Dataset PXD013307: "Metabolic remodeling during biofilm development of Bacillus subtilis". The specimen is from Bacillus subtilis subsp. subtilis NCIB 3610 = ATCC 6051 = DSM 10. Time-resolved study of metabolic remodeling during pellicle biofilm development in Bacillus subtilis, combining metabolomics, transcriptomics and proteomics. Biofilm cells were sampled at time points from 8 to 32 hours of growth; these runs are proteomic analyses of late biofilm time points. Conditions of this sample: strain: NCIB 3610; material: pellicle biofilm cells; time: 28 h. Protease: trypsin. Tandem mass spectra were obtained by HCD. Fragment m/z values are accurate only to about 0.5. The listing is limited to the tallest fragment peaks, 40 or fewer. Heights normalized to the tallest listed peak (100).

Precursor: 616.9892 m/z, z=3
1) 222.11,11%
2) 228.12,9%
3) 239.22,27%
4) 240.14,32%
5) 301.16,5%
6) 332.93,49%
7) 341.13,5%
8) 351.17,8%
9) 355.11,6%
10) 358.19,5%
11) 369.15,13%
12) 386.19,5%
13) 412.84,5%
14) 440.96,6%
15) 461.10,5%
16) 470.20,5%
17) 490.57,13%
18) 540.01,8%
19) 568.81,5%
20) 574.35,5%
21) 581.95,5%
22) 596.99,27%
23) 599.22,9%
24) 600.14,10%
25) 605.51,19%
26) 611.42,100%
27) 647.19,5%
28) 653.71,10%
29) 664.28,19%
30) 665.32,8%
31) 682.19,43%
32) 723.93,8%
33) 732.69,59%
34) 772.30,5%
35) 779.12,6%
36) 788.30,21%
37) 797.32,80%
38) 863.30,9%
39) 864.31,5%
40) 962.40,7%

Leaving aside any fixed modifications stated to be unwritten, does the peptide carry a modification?
No, none.

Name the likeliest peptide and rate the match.
QKETGLNVVTDGEFRR
Confidence: 99%
Alternatives: nothing close

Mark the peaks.
239.22	b2-H2O+
240.14	b2-NH3+ or y3++
332.93	y5++
358.19	a3+
369.15	b3-NH3+
386.19	b3+
440.96	y7++
470.20	b4-NH3+
490.57	y8++
540.01	y9++
596.99	y10++
611.42	prec-H2O+++
653.71	y11++
664.28	y5+
665.32	y5+ isotope
682.19	y12++
732.69	y13++
788.30	y14-H2O++ or y14-NH3++
797.32	y14++
863.30	y7-NH3+
864.31	y7-NH3+ isotope

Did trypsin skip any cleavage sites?
Yes; the enzyme missed 2, after K2 and R15.

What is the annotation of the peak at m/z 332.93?
At m/z 332.93: y5++, corresponding to the last 5 residues (GEFRR), charge 2+.

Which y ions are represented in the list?
y5, y7, y8, y9, y10, y11, y12, y13 and y14.

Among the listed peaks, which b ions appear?
b3.